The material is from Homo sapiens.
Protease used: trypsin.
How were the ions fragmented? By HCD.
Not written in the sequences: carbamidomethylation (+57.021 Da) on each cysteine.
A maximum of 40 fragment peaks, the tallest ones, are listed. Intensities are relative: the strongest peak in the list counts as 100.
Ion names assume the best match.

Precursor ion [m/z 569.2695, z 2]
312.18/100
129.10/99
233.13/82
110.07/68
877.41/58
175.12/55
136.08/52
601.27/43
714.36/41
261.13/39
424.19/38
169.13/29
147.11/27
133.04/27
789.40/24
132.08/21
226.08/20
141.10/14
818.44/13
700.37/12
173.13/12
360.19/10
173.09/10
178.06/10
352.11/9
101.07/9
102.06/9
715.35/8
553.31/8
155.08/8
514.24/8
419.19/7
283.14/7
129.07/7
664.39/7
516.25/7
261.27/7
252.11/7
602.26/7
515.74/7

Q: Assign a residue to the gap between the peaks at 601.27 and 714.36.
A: A gap of 113.09 fits leucine or isoleucine (L/I), residue mass 113.08.

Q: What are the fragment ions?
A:
* 175.12 = y1 +R
* 312.18 = y2 +H
* 514.24 = y4 +SD
* 601.27 = y5 +S
* 714.36 = y6 +L
* 877.41 = y7 +Y
* 261.13 = b2 +M(ox)L
* 424.19 = b3 +Y
* 360.19 = b3-CH4SO
* 233.13 = a2
* 110.07 = H immonium
* 136.08 = Y immonium

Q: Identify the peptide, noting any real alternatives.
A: M(ox)LYLSSDHR
Match probability: 0.99

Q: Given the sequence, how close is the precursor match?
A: Against the calculated m/z of 569.2715, the error is -3.5 ppm.

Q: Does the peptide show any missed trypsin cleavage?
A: Zero missed sites.

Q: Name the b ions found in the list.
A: b2 and b3.